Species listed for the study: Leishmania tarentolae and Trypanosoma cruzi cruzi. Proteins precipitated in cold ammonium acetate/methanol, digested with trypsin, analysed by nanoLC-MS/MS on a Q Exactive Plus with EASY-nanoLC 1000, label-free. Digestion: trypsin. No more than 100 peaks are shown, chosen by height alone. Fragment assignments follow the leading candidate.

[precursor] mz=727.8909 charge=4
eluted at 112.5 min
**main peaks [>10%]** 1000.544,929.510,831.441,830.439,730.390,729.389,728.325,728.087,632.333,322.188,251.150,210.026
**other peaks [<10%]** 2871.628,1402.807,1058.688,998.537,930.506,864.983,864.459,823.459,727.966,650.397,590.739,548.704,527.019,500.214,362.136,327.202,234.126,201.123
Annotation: 830.439: y7+, 929.510: y8+, 251.150: b2+, 1000.544: y9+, 831.441: y7+ 13C, 322.188: b3+, 632.333: y5+, 930.506: y8+ 13C, 864.459: b16-H2O++, 650.397: b6+, 201.123: int. LS, 1058.688: b10+
Candidate peptides:
#1 LHALSKPVVLEDVQDTYAVTPTQEVR [highly likely]
Chemical formula: C129H210N34O42
Calculated monoisotopic mass: 2907.5342 Da
Precursor error: +0.1 ppm
Explained intensity: 38%
Backbone bonds with an ion: 8 of 25
Protein match: tRNA/rRNA methyltransferase SpoU type domain-containing protein (LtaPh_2418100, A0A640KIY7)
Species: Leishmania tarentolae